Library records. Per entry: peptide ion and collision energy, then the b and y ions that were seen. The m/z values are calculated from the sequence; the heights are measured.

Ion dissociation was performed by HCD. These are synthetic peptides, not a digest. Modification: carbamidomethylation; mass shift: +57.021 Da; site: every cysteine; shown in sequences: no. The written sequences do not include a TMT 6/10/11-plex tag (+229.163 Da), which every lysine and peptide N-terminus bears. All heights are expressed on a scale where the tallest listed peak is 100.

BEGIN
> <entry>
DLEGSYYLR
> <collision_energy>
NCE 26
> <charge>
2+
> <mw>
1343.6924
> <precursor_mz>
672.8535
mass	Abund	ion
175.1190	100	y1
288.2030	5	y2
345.1971	55	b1
451.2664	6	y3
458.2812	21	b2
587.3238	62	b3
614.3297	4	y4
644.3453	26	b4
731.3773	26	b5
758.3832	71	y6
887.4258	24	y7
894.4406	69	b6
1000.5098	58	y8
1057.5039	90	b7
1170.5880	64	b8
END

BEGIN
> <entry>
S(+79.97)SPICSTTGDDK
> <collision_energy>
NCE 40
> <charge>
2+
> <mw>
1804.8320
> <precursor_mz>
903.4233
mass	Abund	ion
376.2757	100	y1
397.1686	24	b1
484.2006	2	b2
491.3027	56	y2
606.3297	9	y3
663.3511	22	y4
694.3374	3	b4
764.3987	19	y5
865.4465	13	y6
952.4785	16	y7
1112.5092	17	y8
1225.5931	2	y9
1322.6460	11	y10
1409.6780	4	y11
END

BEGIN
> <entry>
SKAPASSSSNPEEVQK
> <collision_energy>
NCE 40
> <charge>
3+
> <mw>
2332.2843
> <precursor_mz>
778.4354
mass	Abund	ion
317.2022	8	b1
337.7337	12	b2++
373.2523	40	b3++
376.2757	90	y1
421.7787	6	b4++
457.2972	37	b5++
479.7740	6	y6++
500.8132	42	b6++
504.3343	100	y2
544.3292	38	b7++
587.8452	54	b8++
603.4027	66	y3
631.3613	26	b9++
688.3827	65	b10++
732.4453	60	y4
736.9091	4	b11++
745.4973	45	b3
801.4304	8	b12++
861.4879	26	y5
865.9517	4	b13++
913.5871	10	b5
958.5406	66	y6
1000.6191	9	b6
1087.6511	10	b7
1174.6832	5	b8
1261.7152	7	b9
1375.7582	18	b10
END

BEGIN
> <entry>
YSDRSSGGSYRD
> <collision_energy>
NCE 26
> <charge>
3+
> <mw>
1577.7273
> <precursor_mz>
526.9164
mass	Abund	ion
134.0448	6	y1
270.6243	2	y4++
371.1617	2	y7++
376.2004	30	b4++
393.2336	5	b1
419.7165	8	b5++
453.2092	4	y3
463.2325	3	b6++
480.2656	4	b2
491.7432	3	b7++
492.7283	100	y9++
520.2540	11	b8++
540.2413	7	y4
550.2418	10	y10++
563.7700	31	b9++
593.7578	10	y11++
595.2925	54	b3
597.2627	14	y5
645.3016	31	b10++
654.2842	36	y6
741.3162	16	y7
828.3483	23	y8
END

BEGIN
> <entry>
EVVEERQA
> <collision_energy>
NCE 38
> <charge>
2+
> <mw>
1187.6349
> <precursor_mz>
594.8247
mass	Abund	ion
218.1135	20	y2
359.2128	59	b1
374.2146	35	y3
458.2812	55	b2
486.2716	63	b6++
503.2572	82	y4
557.3496	61	b3
686.3922	100	b4
815.4348	42	b5
830.4366	40	y7
END

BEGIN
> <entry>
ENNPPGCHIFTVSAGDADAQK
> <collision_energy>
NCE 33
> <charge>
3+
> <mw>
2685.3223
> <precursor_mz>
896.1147
mass	Abund	ion
359.2128	4	b1
376.2757	19	y1
473.2557	5	b2
504.3343	12	y2
568.2612	100	b8++
575.3714	31	y3
587.2986	37	b3
624.8033	43	b9++
684.3514	13	b4
690.3984	10	y4
698.3375	32	b10++
748.8613	11	b11++
761.4355	20	y5
798.3955	3	b12++
838.4257	7	b6
841.9116	5	b13++
844.9439	2	y14++
876.4624	8	y6
877.4301	3	b14++
933.4839	28	y7
963.4543	3	b16++
998.4563	35	b7
1004.5210	18	y8
1050.5227	4	y18++
1056.4863	3	b18++
1091.5530	39	y9
1107.5442	2	y19++
1135.5153	7	b8
1190.6215	13	y10
1248.5992	2	b9
1291.6691	15	y11
1438.7375	14	y12
END

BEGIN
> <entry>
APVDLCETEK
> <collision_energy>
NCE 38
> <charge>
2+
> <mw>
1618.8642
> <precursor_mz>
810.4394
mass	Abund	ion
301.2073	100	b1
376.2757	42	y1
398.2601	9	b2
497.3285	9	b3
505.3183	14	y2
606.3660	23	y3
612.3555	50	b4
660.3394	4	y9++
725.4395	6	b5
735.4086	12	y4
885.4702	3	b6
895.4393	14	y5
1008.5233	19	y6
1014.5128	4	b7
1115.5604	2	b8
1123.5503	10	y7
1222.6187	2	y8
1244.6030	3	b9
1319.6714	22	y9
END

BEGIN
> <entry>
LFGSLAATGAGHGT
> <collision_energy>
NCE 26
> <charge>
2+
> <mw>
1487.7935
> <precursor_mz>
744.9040
mass	Abund	ion
314.1459	25	y3
343.2543	12	b1
371.1674	20	y4
442.2045	5	y5
490.3227	5	b2
499.2259	12	y6
600.2736	12	y7
634.3762	5	b4
656.8642	100	b12++
685.3749	88	b13++
742.3478	5	y9
747.4603	8	b5
818.4974	10	b6
889.5345	12	b7
990.5822	10	b8
999.4854	2	y12
1047.6036	5	b9
1118.6407	15	b10
1146.5538	5	y13
1175.6622	27	b11
END

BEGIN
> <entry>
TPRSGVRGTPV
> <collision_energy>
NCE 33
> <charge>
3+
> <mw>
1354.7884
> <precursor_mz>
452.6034
mass	Abund	ion
215.1390	100	y2
292.6895	30	b3++
316.1867	2	y3
331.2179	20	b1
336.2055	5	b4++
364.7163	2	b5++
414.2505	9	b6++
492.3010	4	b7++
513.2961	18	y10++
520.8118	2	b8++
529.3093	4	y5
685.3992	5	y7
772.4312	12	y8
END

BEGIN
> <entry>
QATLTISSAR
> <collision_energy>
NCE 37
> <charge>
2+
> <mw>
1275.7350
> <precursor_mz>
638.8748
mass	Abund	ion
175.1190	100	y1
246.1561	13	y2
333.1881	9	y3
358.2288	74	b1
420.2201	13	y4
429.2659	48	b2
530.3136	45	b3
533.3042	13	y5
634.3519	22	y6
643.3976	60	b4
744.4453	87	b5
747.4359	19	y7
848.4836	43	y8
857.5294	22	b6
919.5208	85	y9
944.5614	19	b7
1031.5934	12	b8
END

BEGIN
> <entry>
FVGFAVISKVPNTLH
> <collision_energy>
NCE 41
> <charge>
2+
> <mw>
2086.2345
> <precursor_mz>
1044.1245
mass	Abund	ion
156.0768	55	y1
269.1608	12	y2
370.2085	8	y3
377.2386	100	b1
476.3070	41	b2
533.3285	45	b3
581.3042	27	y5
680.3969	55	b4
704.4418	40	b9++
751.4340	74	b5
753.9761	21	b10++
850.5024	56	b6
859.5239	11	b12++
963.5865	28	b7
1050.6185	14	b8
1124.6625	4	y8
1407.8522	4	y11
END

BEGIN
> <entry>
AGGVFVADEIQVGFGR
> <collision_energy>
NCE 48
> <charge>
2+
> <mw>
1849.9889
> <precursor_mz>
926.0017
mass	Abund	ion
175.1190	42	y1
232.1404	14	y2
301.2073	42	b1
358.2288	38	b2
379.2088	10	y3
415.2502	100	b3
436.2303	22	y4
514.3187	91	b4
535.2987	12	y5
661.3871	77	b5
663.3573	6	y6
760.4555	19	b6
776.4413	10	y7
831.4926	7	b7
905.4839	15	y8
946.5195	25	b8
1020.5109	2	y9
1075.5621	8	b9
1190.6165	1	y11
END

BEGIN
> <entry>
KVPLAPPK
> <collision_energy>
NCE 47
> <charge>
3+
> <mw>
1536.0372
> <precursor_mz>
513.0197
mass	Abund	ion
237.1679	13	y2++
285.6943	12	y3++
294.2177	88	b1++
343.7519	89	b2++
376.2757	98	y1
392.2783	18	b3++
448.8203	39	b4++
473.3285	100	y2
484.3389	9	b5++
570.3813	48	y3
587.4281	35	b1
641.4184	10	y4
686.4965	14	b2
783.5493	2	b3
851.5552	3	y6
896.6334	5	b4
967.6705	2	b5
END